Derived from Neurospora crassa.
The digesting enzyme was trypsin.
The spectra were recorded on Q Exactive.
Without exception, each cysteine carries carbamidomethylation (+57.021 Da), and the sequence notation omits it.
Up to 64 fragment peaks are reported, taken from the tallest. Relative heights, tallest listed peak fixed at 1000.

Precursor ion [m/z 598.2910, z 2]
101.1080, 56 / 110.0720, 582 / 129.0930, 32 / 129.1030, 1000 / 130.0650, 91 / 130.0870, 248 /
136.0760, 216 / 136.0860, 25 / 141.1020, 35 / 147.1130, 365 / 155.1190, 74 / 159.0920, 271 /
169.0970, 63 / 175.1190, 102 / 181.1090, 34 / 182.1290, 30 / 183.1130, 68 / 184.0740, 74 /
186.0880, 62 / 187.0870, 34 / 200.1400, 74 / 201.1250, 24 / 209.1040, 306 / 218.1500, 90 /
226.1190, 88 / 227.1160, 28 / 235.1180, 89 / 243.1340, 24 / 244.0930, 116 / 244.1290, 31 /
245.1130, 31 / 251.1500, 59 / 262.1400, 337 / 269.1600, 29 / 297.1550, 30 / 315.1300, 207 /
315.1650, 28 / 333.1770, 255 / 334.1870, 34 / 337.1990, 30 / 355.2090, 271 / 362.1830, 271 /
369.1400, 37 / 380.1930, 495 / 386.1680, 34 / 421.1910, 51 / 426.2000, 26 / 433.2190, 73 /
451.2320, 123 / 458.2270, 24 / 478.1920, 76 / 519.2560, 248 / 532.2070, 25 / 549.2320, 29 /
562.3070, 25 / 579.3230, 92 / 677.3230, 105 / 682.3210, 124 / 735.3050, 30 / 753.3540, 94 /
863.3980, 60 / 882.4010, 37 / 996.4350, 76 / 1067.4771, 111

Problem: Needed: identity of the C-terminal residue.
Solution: It is lysine (K).

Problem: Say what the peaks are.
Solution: a_1 at 101.11, y_1-18 at 129.10, y_1-17 at 130.09, imm Y at 136.08, y_1 at 147.11, imm W at 159.09, b_2-18 at 182.13, b_2-17 at 183.11, b_2 at 200.14, y_2-18 at 244.13, y_2-17 at 245.11, y_2 at 262.14, b_3-17 at 297.16, int(ANE) at 315.13, y_3-18 at 315.17, y_3 at 333.18, int(ANEA) at 386.17, b_4-17 at 426.20, int(NEAY) at 478.19, y_4 at 519.26, b_6 at 677.32, y_5 at 682.32, y_6 at 753.35, b_7 at 863.40, y_7 at 882.40, y_8 at 996.44, y_9 at 1067.48

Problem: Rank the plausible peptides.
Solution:
- KANEAYWADK - high, 99%

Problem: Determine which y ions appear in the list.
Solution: y1, y2, y3, y4, y5, y6, y7, y8 and y9.

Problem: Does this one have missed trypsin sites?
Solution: 1 missed: after K1.

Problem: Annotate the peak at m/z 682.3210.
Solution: That peak, m/z 682.3210, is y_5: the last 5 residues (YWADK), charge 1+.

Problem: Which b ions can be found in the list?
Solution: b2, b6 and b7.